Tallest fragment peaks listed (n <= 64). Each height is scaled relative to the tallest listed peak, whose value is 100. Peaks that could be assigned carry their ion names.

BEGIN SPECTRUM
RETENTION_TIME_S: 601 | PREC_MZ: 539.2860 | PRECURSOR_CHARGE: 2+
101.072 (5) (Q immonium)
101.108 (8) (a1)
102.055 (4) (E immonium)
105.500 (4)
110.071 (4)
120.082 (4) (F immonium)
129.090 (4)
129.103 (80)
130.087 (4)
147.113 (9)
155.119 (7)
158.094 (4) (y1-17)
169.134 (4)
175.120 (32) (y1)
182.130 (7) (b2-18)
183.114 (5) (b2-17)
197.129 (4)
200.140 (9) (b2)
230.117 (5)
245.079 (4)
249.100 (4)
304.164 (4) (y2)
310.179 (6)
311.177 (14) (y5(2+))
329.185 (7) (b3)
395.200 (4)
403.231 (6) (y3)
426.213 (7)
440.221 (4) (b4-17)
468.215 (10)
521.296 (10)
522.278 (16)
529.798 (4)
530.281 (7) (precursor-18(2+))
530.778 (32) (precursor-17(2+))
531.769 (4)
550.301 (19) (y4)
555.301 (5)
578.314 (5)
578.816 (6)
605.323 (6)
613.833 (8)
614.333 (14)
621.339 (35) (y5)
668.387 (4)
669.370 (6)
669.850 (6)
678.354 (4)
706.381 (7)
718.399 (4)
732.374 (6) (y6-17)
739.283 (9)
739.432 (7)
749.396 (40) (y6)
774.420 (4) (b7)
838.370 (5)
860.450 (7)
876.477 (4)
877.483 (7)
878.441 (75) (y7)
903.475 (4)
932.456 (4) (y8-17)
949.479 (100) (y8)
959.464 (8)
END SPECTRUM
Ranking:
* KAEQAFVER, 0.90
Precursor error: -3.7 ppm
Bonds covered: 8 of 8
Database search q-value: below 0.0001
Protein: TRAP transporter solute receptor DctP (DVU_2822, Q727N3)
Residues: 285-293
Observed mass: 1076.557 Da
Stretches of unproven order: none

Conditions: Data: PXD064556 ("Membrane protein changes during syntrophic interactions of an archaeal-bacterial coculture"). Species listed for the study: Nitratidesulfovibrio vulgaris str. Hildenborough and Methanococcus maripaludis S2. Conditions of this sample: material: whole cells; medium: CCMA medium, anaerobic, 37 °C; time: stationary phase. Protein cleavage by trypsin. Setup: Orbitrap Exploris 480, HCD.